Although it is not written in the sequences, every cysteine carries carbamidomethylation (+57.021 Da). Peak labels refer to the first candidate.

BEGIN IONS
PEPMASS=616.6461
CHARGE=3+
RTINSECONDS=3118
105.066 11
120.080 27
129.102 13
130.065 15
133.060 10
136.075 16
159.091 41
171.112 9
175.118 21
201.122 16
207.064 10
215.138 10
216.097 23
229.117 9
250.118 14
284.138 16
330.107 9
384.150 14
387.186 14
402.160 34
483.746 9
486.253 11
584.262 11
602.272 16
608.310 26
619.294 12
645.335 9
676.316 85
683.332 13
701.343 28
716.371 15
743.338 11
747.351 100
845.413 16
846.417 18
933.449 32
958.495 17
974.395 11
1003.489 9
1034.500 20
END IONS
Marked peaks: {"y1 +R": 175.118, "y5": 619.294, "y6 +G": 676.316, "y7 +A": 747.351, "y8 +V": 846.417, "y9 +S": 933.449, "y10 +T": 1034.500, "b2 +SQ": 216.097, "b6": 602.272, "b7 +V": 701.343, "b6-18": 584.262, "b7-18": 683.332, "int. VA": 171.112, "int. TV": 201.122, "int. IT": 215.138, "int. DTVA": 387.186}
Potential peptides:
#1 SQDTVAVITSVAGNCVAR | 99%
Mods: only the fixed ones
Calculated monoisotopic mass: 1846.9207 Da
Precursor mass error: -2.3 ppm
Backbone bonds with an ion: 10 of 17
Protein match: Glutamyl aminopeptidase-like (LOC116299876, A0A6P8IDN8)
Location: 896-913
Precursor neutral mass: 1846.916 Da
Residues the ladder does not order: S1-Q2, D3-A6, N14-A17

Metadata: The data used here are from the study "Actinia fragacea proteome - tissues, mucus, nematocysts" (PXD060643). The biological material was derived from Actinia fragacea. Digestion: trypsin. For these measurements the instrument was Q Exactive HF and fragmentation was done by HCD.